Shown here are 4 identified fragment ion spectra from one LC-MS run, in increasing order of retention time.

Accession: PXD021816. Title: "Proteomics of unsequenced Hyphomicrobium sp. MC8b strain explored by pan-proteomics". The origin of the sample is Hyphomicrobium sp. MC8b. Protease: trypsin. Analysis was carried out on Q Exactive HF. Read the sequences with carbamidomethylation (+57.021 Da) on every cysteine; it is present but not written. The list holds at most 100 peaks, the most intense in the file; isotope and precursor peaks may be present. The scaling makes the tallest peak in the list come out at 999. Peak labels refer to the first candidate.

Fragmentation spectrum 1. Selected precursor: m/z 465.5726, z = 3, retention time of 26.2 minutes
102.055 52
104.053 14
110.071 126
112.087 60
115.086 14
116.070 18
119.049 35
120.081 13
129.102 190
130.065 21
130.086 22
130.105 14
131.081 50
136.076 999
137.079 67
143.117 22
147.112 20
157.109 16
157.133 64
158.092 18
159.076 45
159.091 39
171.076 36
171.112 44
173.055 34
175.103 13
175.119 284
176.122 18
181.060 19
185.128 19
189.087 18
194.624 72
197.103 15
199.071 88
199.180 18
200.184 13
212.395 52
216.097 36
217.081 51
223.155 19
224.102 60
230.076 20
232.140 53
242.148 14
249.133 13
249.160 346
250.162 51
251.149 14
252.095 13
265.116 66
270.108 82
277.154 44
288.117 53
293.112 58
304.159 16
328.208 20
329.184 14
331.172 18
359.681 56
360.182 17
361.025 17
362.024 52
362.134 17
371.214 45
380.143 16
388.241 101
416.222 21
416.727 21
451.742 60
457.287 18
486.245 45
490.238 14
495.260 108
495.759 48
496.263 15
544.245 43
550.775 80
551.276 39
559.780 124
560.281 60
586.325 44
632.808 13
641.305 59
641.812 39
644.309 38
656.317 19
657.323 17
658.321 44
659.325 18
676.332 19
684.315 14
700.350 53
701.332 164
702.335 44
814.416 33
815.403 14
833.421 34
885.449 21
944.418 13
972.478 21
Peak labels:
| m/z | ion |
|---|---|
| 136.076 | imm(Y) |
| 249.160 | a(2)+ |
| 175.119 | y(1)+ |
| 701.332 | y(7)-NH3+ |
| 559.780 | y(11)++ |
| 495.260 | y(10)++ |
| 388.241 | y(3)+ |
| 199.071 | int ES-H2O |
| 270.108 | int ESA-H2O |
| 550.775 | y(11)-H2O++ |
| 194.624 | y(3)++ |
| 137.079 | imm(Y) iso1 |
| 265.116 | int YE-CO |
| 157.133 | int AL-CO |
| 451.742 | y(9)++ |
| 560.281 | y(11)++ iso1 |
| 112.087 | imm(R-NH3) |
| 641.305 | y(12)++ |
| 293.112 | int YE |
| 359.681 | y(7)++ |
| 288.117 | int ESA |
| 700.350 | y(7)-H2O+ |
| 102.055 | imm(E) |
| 250.162 | a(2)+ iso1 |
| 217.081 | int ES |
| 131.081 | int SA-CO |
| 495.759 | y(10)++ iso1 |
| 371.214 | y(3)-NH3+ |
| 486.245 | y(4)-NH3+ |
| 159.076 | int SA |
| 171.112 | int LG |
| 702.335 | y(7)-NH3+ iso1 |
| 277.154 | b(2)+ |
| 551.276 | y(11)-H2O++ iso1 |
| 641.812 | y(12)++ iso1 |
| 644.309 | y(6)-NH3+ |
| 216.097 | int GGT |
| 173.055 | int DG |
| 814.416 | y(8)-NH3+ |
| 143.117 | int LG-CO |
| 416.222 | y(8)++ |
| 885.449 | y(9)-NH3+ |
| 972.478 | y(10)-NH3+ |
| 416.727 | y(8)++ iso1 |
| 185.128 | int AL |
| 331.172 | y(6)++ |
| 176.122 | y(1)+ iso1 |
| 189.087 | int ES-CO |
| 158.092 | y(1)-NH3+ |
| 360.182 | y(7)++ iso1 |
| 362.134 | int YES-H2O |
| 380.143 | int YES |
| 157.109 | y(1)-H2O+ |
| 496.263 | y(10)++ iso2 |
| 242.148 | int ALG |
| 632.808 | y(12)-NH3++ |
Call: LYESALGGTDGRR (confidence 99%)
Mods: none; Calculated monoisotopic mass: 1393.6950 Da; Precursor mass error: +0.7 ppm; Residues whose order the peaks leave open: G8-D10, G11-R12

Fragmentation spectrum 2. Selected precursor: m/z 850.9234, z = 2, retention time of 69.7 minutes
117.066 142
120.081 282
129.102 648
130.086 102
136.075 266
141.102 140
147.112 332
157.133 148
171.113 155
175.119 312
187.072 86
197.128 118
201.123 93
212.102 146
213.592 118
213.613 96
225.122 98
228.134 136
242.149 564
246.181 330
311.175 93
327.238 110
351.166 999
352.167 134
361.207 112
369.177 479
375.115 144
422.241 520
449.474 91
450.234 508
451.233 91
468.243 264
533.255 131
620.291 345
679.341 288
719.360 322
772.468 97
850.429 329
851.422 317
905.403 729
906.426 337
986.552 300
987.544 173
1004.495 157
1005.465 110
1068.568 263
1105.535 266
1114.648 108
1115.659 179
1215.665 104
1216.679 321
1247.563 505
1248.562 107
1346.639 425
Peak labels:
| m/z | ion |
|---|---|
| 351.166 | b(4)-H2O+ |
| 129.102 | y(1)-H2O+ |
| 450.234 | b(5)-H2O+ |
| 369.177 | b(4)+ |
| 620.291 | y(6)+ |
| 147.112 | y(1)+ |
| 246.181 | y(2)+ |
| 719.360 | y(7)+ |
| 679.341 | b(7)-H2O+ |
| 1105.535 | y(11)+ |
| 468.243 | b(5)+ |
| 1004.495 | y(10)+ |
| 171.113 | int LG |
| 375.115 | int SGDD |
| 228.134 | int VQ |
| 352.167 | b(4)-H2O+ iso1 |
| 533.255 | y(5)+ |
| 197.128 | a(2)+ |
| 361.207 | y(3)+ |
| 130.086 | y(1)-NH3+ |
| 225.122 | b(2)+ |
| 201.123 | int TV |
| 451.233 | b(5)-H2O+ iso1 |
| 187.072 | int GE |
Call: [-17.0265]-QLGSVQTVGEVSGDDVK (confidence 99%)
Mods: cyclisation to pyroglutamate on the N-terminus; Calculated monoisotopic mass: 1699.8265 Da; Precursor mass error: +3.4 ppm; Residues whose order the peaks leave open: Q1-L2, G3-S4, V8-E10, G13-D14

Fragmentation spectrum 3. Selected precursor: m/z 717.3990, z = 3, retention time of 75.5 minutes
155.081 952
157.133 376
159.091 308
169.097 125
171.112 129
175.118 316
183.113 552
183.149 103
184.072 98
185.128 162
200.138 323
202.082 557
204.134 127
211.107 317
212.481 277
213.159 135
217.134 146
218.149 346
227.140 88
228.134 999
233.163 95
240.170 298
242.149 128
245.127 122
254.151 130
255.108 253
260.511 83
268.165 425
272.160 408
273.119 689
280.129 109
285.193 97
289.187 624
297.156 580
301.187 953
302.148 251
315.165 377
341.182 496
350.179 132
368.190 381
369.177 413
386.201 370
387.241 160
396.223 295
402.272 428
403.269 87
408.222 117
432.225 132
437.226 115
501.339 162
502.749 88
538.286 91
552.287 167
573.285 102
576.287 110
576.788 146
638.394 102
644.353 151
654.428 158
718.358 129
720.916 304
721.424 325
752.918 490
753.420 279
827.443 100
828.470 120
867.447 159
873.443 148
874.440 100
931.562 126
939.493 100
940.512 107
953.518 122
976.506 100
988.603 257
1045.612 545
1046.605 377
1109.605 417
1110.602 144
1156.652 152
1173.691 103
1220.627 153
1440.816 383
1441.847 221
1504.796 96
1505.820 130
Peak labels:
| m/z | ion |
|---|---|
| 228.134 | b(2)+ |
| 273.119 | int NSA |
| 289.187 | y(3)+ |
| 297.156 | b(3)-H2O+ |
| 1045.612 | y(11)-CH4SO+ |
| 752.918 | y(15)++ |
| 402.272 | y(4)+ |
| 268.165 | int PGI |
| 1109.605 | y(11)+ |
| 369.177 | b(4)-NH3+ |
| 272.160 | y(3)-NH3+ |
| 368.190 | b(4)-H2O+ |
| 315.165 | b(3)+ |
| 386.201 | b(4)+ |
| 218.149 | y(2)+ |
| 721.424 | y(15)-CH4SO++ iso1 |
| 200.138 | a(2)+ |
| 211.107 | b(2)-NH3+ |
| 720.916 | y(15)-CH4SO++ |
| 396.223 | int PGIQ |
| 753.420 | y(15)++ iso1 |
| 255.108 | int NSA-H2O |
| 302.148 | int FPG |
| 501.339 | y(5)+ |
| 1220.627 | y(12)-NH3+ |
| 1110.602 | y(11)+ iso1 |
| 953.518 | y(19)-NH3++ |
| 638.394 | y(6)+ |
Call: INSAIFPGIQGGPLM[+15.9949]HVIAAK (confidence 99%)
Mods: oxidation on M15; Calculated monoisotopic mass: 2149.1718 Da; Precursor mass error: +1.6 ppm; Residues whose order the peaks leave open: I1-N2, I5-F6, P7-Q10, G11-M15, A20-K21

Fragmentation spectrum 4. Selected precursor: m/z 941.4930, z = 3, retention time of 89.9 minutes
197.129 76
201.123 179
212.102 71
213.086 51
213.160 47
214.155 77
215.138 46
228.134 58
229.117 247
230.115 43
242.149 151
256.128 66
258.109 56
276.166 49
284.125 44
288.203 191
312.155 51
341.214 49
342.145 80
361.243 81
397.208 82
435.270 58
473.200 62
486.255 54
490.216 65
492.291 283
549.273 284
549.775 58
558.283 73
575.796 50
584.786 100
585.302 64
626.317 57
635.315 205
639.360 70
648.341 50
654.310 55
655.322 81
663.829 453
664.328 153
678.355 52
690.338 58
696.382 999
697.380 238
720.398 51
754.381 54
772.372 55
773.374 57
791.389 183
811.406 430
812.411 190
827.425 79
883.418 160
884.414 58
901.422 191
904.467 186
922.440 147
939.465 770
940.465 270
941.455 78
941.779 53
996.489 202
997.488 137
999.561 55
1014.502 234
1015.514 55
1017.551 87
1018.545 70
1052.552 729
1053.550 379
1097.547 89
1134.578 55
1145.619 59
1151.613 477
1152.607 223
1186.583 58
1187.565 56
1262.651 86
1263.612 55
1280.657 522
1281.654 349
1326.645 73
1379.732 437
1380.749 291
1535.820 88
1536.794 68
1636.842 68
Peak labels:
| m/z | ion |
|---|---|
| 696.382 | y(6)+ |
| 939.465 | y(8)+ |
| 1052.552 | y(9)+ |
| 1280.657 | y(11)+ |
| 1151.613 | y(10)+ |
| 1379.732 | y(12)+ |
| 811.406 | y(7)+ |
| 1053.550 | y(9)+ iso1 |
| 1281.654 | y(11)+ iso1 |
| 492.291 | y(4)+ |
| 940.465 | y(8)+ iso1 |
| 229.117 | int VE |
| 697.380 | y(6)+ iso1 |
| 1014.502 | b(9)+ |
| 1152.607 | y(10)+ iso1 |
| 996.489 | b(9)-H2O+ |
| 901.422 | b(8)+ |
| 288.203 | y(2)+ |
| 812.411 | y(7)+ iso1 |
| 201.123 | int VE-CO |
| 883.418 | b(8)-H2O+ |
| 242.149 | b(2)+ |
| 922.440 | y(8)-NH3+ |
| 997.488 | b(9)-H2O+ iso1 |
| 1097.547 | b(10)-H2O+ |
| 1535.820 | y(14)+ |
| 1262.651 | y(11)-H2O+ |
| 397.208 | b(4)-NH3+ |
| 214.155 | a(2)+ |
| 197.129 | int IT-H2O |
| 1326.645 | b(13)-H2O+ |
| 212.102 | int TQ-H2O |
| 639.360 | y(5)+ |
| 1636.842 | y(15)+ |
| 1186.583 | b(11)+ |
| 884.414 | b(8)-H2O+ iso1 |
| 435.270 | y(3)+ |
| 258.109 | int QE |
| 1263.612 | y(11)-NH3+ |
| 772.372 | b(7)+ |
| 1134.578 | y(10)-NH3+ |
| 654.310 | b(6)-NH3+ |
| 1015.514 | b(9)+ iso1 |
| 754.381 | b(7)-H2O+ |
| 341.214 | int VLQ |
| 213.160 | int VL |
| 215.138 | int IT |
| 230.115 | int TQ |
Call: QLATQETEITATGVVEVLQDGFGFLR (confidence 99%)
Mods: none; Calculated monoisotopic mass: 2821.4498 Da; Precursor mass error: +2.6 ppm; Residues whose order the peaks leave open: Q1-L2, A3-T7, T10-A11, G13-V14, L25-R26